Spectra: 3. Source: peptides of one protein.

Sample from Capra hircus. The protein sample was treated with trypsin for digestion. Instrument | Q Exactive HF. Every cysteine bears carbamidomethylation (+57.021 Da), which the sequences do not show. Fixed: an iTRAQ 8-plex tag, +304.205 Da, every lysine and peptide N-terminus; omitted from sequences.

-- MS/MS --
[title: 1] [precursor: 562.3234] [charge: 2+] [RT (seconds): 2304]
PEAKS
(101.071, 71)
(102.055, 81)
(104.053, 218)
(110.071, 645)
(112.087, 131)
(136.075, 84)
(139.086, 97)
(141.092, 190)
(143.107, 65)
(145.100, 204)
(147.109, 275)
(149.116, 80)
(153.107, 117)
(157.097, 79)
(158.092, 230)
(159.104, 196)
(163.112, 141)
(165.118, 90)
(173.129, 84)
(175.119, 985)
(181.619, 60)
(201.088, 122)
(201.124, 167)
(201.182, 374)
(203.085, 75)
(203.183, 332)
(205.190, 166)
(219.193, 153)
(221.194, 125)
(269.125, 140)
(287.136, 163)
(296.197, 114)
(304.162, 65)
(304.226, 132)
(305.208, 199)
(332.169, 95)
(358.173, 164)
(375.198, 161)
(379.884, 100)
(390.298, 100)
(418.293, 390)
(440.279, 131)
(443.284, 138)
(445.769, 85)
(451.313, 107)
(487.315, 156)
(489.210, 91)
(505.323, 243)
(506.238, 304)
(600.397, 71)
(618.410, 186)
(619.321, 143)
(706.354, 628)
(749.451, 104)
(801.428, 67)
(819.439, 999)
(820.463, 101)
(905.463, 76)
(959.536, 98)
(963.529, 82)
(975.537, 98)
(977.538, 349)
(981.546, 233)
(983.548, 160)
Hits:
* ISIMAER | 99%
Assignments: 102.055 [imm. E]; 104.053 [imm. M]; 112.087 [imm. R-NH3]; 158.092 [y1-NH3]; 175.119 [y1]; 287.136 [y2-NH3]; 304.162 [y2]; 358.173 [y3-NH3]; 375.198 [y3]; 390.298 [a1]; 418.293 [b1]; 487.315 [b2-H2O]; 489.210 [y4-NH3]; 505.323 [b2]; 506.238 [y4]; 600.397 [b3-H2O]; 618.410 [b3]; 619.321 [y5]; 706.354 [y6]; 749.451 [b4]

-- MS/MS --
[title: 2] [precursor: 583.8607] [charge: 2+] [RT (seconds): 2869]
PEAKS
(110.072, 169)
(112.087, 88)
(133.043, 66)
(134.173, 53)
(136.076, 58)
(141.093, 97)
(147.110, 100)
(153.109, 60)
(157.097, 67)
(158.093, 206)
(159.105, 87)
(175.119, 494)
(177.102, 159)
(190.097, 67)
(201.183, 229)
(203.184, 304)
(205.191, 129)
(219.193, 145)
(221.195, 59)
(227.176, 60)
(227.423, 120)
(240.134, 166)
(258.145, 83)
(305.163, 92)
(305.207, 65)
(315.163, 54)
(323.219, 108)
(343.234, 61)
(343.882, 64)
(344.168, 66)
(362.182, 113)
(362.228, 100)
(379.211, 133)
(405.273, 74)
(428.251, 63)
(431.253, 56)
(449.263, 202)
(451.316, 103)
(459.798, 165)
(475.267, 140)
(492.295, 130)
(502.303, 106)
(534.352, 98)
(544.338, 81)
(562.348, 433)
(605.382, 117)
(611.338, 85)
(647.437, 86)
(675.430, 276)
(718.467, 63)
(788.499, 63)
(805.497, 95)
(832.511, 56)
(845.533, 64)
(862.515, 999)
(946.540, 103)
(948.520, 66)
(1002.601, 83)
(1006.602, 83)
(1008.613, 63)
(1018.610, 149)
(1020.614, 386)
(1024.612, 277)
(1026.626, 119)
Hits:
* GSLILGFR | 99%
Assignments: 112.087 [imm. R-NH3]; 158.093 [y1-NH3]; 175.119 [y1]; 305.163 [y2-NH3]; 362.182 [y3-NH3]; 362.228 [b1]; 379.211 [y3]; 431.253 [b2-H2O]; 449.263 [b2]; 475.267 [y4-NH3]; 492.295 [y4]; 534.352 [a3]; 544.338 [b3-H2O]; 562.348 [b3]; 605.382 [y5]; 647.437 [a4]; 675.430 [b4]; 718.467 [y6]; 805.497 [y7]; 845.533 [b6]

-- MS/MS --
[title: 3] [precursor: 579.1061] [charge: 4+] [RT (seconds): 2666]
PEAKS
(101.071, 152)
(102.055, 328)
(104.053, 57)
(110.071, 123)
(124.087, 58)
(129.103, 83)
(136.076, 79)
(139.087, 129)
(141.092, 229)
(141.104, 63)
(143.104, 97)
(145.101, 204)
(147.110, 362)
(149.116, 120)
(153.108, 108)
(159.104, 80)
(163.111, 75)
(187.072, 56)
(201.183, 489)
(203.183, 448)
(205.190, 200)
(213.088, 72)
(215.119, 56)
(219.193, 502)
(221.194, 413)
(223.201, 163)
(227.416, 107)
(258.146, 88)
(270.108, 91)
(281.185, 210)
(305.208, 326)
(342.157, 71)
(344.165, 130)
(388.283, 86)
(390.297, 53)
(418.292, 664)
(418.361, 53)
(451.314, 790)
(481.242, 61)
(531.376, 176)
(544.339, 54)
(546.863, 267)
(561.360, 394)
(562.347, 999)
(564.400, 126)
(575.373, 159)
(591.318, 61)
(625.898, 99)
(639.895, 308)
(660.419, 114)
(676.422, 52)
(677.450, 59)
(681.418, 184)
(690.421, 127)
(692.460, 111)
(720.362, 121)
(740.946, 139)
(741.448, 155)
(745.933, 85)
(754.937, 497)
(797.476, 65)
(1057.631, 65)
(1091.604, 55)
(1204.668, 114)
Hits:
* LIEKGETELIQK | 99%
Assignments: 101.071 [imm. Q]; 102.055 [imm. E]; 390.297 [a1]; 418.292 [b1]; 451.314 [y1]; 531.376 [b2]; 546.863 [b4++]; 561.360 [y2-H2O]; 562.347 [y2-NH3]; 575.373 [b5++]; 639.895 [b6++]; 660.419 [b3]; 681.418 [b7-H2O++]; 690.421 [b7++]; 692.460 [y3]; 745.933 [b8-H2O++]; 754.937 [b8++]; 1204.668 [y8-NH3]

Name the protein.
Leucine-rich PPR motif-containing protein, mitochondrial (LRPPRC, A0A452FEX5).

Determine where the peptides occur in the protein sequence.
GSLILGFR (543-550), LIEKGETELIQK (863-874), ISIMAER (1234-1240).

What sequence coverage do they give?
Coverage by residue: 27 of 1391 (2%).